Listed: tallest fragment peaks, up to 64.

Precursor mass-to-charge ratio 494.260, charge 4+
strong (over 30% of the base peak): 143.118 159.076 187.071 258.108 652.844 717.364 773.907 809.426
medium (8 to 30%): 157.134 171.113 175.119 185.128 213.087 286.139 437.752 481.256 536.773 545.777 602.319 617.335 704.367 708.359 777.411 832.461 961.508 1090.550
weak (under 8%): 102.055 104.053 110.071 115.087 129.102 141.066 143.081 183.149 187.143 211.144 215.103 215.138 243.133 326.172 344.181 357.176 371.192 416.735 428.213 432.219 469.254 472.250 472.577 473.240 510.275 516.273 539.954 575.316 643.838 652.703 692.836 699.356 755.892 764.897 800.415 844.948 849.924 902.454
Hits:
1. AVDAALETLEEKSGKQER 99%
PTMs: none; Chemical formula: C82H140N24O32; Theoretical neutral mass: 1973.0065 Da; Explained intensity: 90%; Protein: Chromosome partition protein Smc (Amuc_0706, B2UQ08); Order not fixed by the main ion series: A1-V2, G14-K15, Q16-E17
Annotation: 102.055 [immonium E], 115.087 [int(AA-CO)], 143.081 [int(AA)], 143.118 [a2], 157.134 [int(AL-CO)], 159.076 [int(DA-CO)], 171.113 [b2], 175.119 [y1], 185.128 [int(AL)], 187.071 [int(DA)], 187.143 [int(TL-CO)], 215.103 [int(VD)], 215.138 [int(TL)], 243.133 [int(LE)], 258.108 [int(QE)], 286.139 [b3], 326.172 [int(LET-H2O)], 344.181 [int(LET)], 357.176 [b4], 371.192 [int(DAAL)], 416.735 [y7^2], 428.213 [b5], 432.219 [y3], 472.250 [y8-H2O^2], 481.256 [y8^2], 516.273 [y13^3], 536.773 [y9-H2O^2], 539.954 [y14^3], 545.777 [y9^2], 602.319 [y10^2], 617.335 [y5], 643.838 [y11-H2O^2], 652.844 [y11^2], 704.367 [y6], 708.359 [y12-H2O^2], 717.364 [y12^2], 764.897 [y13-H2O^2], 773.907 [y13^2], 800.415 [y14-H2O^2], 809.426 [y14^2], 832.461 [y7], 844.948 [y15^2], 902.454 [y16^2], 961.508 [y8], 1090.550 [y9]

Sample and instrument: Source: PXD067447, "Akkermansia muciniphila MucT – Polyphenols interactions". Taxonomy: Akkermansia muciniphila ATCC BAA-835. Sample details: strain: MucT (ATCC BAA-835); material: cells; medium: basal medium; treatment: vehicle control; time: 12 h. Digestion of the proteins employed trypsin. Fragmentation by HCD; spectra measured on Orbitrap Exploris 480.